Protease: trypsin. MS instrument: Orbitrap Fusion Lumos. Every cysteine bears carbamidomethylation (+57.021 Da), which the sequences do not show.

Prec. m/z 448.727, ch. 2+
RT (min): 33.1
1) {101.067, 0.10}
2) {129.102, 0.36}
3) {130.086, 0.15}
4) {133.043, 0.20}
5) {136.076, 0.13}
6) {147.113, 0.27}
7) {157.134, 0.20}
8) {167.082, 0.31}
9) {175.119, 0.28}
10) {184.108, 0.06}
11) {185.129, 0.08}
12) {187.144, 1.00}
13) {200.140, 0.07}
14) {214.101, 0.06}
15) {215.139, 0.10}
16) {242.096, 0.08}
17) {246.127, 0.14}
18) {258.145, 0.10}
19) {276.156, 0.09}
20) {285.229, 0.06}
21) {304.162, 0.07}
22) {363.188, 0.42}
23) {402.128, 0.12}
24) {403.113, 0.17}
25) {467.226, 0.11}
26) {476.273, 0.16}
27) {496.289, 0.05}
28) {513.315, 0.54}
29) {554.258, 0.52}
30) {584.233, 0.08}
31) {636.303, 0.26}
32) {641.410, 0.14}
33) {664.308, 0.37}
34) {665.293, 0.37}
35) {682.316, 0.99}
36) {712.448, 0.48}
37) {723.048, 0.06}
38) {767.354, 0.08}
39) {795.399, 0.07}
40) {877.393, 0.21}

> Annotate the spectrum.
y(1) +R (175.119); y(2) +E (304.162); y(3) +Y (467.226); y(4) +S (554.258); y(5) +Q (682.316); y(6) +L (795.399); b(2) +TL (215.139); y(5)-H2O (664.308); y(5)-NH3 (665.293); a(2) (187.144); Imm-Y (136.076)

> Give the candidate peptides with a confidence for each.
TLQSYER (99%)